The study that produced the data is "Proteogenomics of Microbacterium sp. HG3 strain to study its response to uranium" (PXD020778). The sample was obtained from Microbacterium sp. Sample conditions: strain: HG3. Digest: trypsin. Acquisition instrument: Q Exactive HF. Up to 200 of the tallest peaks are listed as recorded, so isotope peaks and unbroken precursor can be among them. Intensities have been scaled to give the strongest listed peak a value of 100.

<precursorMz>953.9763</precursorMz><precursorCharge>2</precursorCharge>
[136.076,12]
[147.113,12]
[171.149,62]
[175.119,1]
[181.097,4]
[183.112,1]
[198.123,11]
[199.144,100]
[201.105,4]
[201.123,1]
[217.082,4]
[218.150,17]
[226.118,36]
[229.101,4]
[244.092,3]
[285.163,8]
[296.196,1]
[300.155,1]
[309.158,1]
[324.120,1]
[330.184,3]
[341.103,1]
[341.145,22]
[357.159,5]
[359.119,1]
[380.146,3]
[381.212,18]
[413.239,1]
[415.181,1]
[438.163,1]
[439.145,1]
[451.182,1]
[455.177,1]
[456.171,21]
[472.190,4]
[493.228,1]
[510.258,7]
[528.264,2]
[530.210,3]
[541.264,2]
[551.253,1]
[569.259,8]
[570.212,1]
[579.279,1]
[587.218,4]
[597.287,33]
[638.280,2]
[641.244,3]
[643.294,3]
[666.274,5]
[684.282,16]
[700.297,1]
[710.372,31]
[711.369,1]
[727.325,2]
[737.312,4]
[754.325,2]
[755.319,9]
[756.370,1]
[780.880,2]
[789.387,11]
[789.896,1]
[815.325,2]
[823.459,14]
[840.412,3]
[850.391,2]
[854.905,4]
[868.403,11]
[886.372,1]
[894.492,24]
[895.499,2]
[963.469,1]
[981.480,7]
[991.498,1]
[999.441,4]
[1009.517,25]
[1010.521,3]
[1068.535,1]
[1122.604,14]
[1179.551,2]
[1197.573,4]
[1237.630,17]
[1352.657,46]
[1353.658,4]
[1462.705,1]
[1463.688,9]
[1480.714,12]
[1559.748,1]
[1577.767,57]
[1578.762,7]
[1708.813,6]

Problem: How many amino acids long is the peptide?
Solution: A total of 17 residues.

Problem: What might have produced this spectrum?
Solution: VVMPQDDLDAIISEYAK - firm, 99%

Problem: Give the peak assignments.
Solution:
Y immonium 136.08
y1 147.11
a2 171.15
internal PQ-CO 198.12
b2 199.14
internal MP-CO 201.11
y2-NH3 201.12
internal SE 217.08
y2 218.15
internal PQ 226.12
internal MP 229.10
internal QD 244.09
internal LDA 300.16
b3 330.18
internal PQD 341.15
internal MPQ 357.16
internal QDD 359.12
internal SEY 380.15
y3 381.21
internal LDAI 413.24
internal DLDA 415.18
internal SEYA 451.18
internal PQDD 456.17
y4-NH3 493.23
y4 510.26
internal PQDDL 569.26
y5-H2O 579.28
y5 597.29
internal PQDDLD 684.28
y6 710.37
y6 M+1 711.37
y14-NH3^2 780.88
y14^2 789.39
y7 823.46
y15^2 854.91
y8 894.49
y8 M+1 895.50
y9 1009.52
y9 M+1 1010.52
y10 1122.60
b11 1197.57
y11 1237.63
y12 1352.66
y12 M+1 1353.66
y13-H2O 1462.71
y13-NH3 1463.69
y13 1480.71
y14-H2O 1559.75
y14 1577.77
y14 M+1 1578.76
y15 1708.81